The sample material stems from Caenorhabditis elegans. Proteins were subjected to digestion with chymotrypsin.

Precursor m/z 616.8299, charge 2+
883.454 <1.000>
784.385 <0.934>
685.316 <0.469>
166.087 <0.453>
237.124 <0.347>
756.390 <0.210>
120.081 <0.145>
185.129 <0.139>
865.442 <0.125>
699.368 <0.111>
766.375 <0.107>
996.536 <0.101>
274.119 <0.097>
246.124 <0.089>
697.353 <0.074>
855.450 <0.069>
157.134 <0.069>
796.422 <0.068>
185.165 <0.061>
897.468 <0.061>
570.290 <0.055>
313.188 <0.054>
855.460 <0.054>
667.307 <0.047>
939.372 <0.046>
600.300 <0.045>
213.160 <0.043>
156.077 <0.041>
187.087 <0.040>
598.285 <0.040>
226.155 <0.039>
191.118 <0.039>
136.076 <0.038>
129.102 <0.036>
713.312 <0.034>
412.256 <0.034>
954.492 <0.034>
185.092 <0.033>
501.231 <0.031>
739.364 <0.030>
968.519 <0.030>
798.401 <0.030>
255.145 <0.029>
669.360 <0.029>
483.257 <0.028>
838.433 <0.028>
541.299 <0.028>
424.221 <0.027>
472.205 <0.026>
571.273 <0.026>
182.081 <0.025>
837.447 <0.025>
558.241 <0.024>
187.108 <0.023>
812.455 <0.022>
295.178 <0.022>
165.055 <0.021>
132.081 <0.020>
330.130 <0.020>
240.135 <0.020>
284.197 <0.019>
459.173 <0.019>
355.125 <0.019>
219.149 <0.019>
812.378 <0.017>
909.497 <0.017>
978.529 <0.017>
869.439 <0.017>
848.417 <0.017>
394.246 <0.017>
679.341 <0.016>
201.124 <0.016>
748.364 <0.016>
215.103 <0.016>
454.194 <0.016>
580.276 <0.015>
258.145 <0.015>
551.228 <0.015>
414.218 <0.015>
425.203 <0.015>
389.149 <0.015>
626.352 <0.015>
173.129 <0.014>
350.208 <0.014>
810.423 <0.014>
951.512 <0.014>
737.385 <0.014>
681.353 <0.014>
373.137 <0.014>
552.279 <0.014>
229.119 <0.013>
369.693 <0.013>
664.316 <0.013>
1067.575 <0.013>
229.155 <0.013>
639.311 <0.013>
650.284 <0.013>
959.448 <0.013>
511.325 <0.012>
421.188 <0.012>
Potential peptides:
  SPKEQDVVIAF [almost certain]
Mods: none; Molecular formula: C56H89N13O18; Error: +0.3 ppm; Explained intensity: 74%; Bonds covered: 8 of 10; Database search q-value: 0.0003; Source protein: Propionyl-CoA carboxylase alpha chain, mitochondrial (pcca-1, Q19842); Protein positions: 504-514; Organism: Caenorhabditis elegans; Observed mass: 1231.645 Da
Ions assigned:
120.081,imm. F
157.134,internal-IA-CO
166.087,y1
185.092,b2
185.129,internal-IA
185.165,internal-VI-CO
187.108,internal-DV-CO
213.160,internal-VI
215.103,internal-DV
226.155,internal-PK
237.124,y2
240.135,internal-KE-H2O
258.145,internal-KE
284.197,internal-VIA
295.178,b3-H2O
313.188,b3
350.208,y3
355.125,internal-EQD-H2O
373.137,internal-EQD
424.221,b4-H2O
425.203,b4-NH3
472.205,internal-EQDV
483.257,internal-PKEQ
501.231,internal-KEQD
552.279,b5-H2O
570.290,b5
598.285,internal-PKEQD
667.307,b6-H2O
685.316,b6
697.353,internal-PKEQDV
756.390,a7
766.375,b7-H2O
784.385,b7
855.460,a8
865.442,b8-H2O
883.454,b8
978.529,b9-H2O
996.536,b9
1067.575,b10